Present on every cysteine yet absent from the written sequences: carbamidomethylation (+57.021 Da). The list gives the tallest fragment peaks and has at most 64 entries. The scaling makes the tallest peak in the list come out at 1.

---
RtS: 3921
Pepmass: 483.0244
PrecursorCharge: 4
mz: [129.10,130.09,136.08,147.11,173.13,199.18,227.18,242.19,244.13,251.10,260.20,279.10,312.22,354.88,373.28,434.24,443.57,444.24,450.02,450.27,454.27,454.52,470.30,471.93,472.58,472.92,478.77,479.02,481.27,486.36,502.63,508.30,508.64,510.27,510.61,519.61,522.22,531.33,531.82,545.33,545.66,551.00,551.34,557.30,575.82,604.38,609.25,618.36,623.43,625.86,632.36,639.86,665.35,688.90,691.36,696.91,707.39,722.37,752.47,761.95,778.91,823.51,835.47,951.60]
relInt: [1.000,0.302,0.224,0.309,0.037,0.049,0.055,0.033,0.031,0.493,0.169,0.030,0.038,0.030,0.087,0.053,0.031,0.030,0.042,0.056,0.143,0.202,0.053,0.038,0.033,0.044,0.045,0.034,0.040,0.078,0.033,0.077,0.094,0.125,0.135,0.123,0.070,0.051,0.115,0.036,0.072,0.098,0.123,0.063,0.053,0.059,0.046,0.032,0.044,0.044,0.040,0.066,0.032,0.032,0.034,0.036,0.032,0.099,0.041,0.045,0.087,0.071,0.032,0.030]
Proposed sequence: DYKDSLKQKAEHLIIK, 99%
PTMs: none
Formula: C87H145N23O26
Monoisotopic mass: 1928.0731 Da
Mass error: -2.4 ppm
Matched intensity: 78%
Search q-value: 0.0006
Species: Trichoplusia ni
Observed mass: 1928.068 Da
Peptide ends: one end was not made by the enzyme
Labelled peaks: 129.10 = y1-H2O, 130.09 = y1-NH3, 136.08 = immonium Y, 147.11 = y1, 199.18 = int(LI-CO), 227.18 = int(LI), 242.19 = y2-H2O, 244.13 = int(KD), 251.10 = a2, 260.20 = y2, 279.10 = b2, 312.22 = y5^2, 373.28 = y3, 444.24 = int(KDSL), 454.27 = y15^4, 454.52 = y15^4 13C, 478.77 = prec-NH3^4, 479.02 = prec-NH3^4 13C, 486.36 = y4, 508.30 = y13^3, 508.64 = y13^3 13C, 519.61 = b13^3, 522.22 = b4, 531.33 = y9-H2O^2, 531.82 = y9-NH3^2, 551.00 = y14^3, 551.34 = y14^3 13C, 557.30 = b14^3, 604.38 = y10^2, 609.25 = b5, 623.43 = y5, 722.37 = b12^2, 752.47 = y6, 761.95 = y13^2, 778.91 = b13^2, 823.51 = y7, 951.60 = y8

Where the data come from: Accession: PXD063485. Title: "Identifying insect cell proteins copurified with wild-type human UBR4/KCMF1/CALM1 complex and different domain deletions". Species of origin: Trichoplusia ni. Proteins were subjected to digestion with Asp-N. Setup: Orbitrap Exploris 480, HCD.